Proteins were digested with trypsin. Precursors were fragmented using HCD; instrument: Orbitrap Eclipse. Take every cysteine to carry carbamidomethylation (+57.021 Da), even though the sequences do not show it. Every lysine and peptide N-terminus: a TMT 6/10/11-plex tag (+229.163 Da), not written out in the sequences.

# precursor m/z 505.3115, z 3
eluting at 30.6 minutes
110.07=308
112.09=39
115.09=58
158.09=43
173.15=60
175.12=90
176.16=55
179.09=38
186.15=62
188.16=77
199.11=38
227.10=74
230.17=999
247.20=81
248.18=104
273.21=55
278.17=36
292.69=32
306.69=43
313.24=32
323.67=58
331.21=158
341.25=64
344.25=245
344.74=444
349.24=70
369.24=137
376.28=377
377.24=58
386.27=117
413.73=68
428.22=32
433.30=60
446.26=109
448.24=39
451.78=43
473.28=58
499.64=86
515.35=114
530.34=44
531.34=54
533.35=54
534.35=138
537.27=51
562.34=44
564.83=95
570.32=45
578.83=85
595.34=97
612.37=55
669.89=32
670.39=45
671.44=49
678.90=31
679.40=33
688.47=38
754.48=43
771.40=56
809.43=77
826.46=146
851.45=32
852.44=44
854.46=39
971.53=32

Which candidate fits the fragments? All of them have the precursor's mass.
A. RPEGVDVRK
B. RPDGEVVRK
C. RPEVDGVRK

Choice C, RPEVDGVRK. The b and y ion matches total 6 for A, 3 for B and 10 for C.

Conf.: secure
Ion assignments: 230.17 tag ion, 344.74 y4++, 376.28 y1, 826.46 b5, 386.27 b1, 515.35 y2-NH3, 595.34 b3-NH3, 564.83 y8++, 499.64 precursor-NH3+++, 809.43 b5-NH3, 413.73 b5++, 612.37 b3, 671.44 y4-NH3, 451.78 y6++, 306.69 b3++, 112.09 imm. R-NH3, 688.47 y4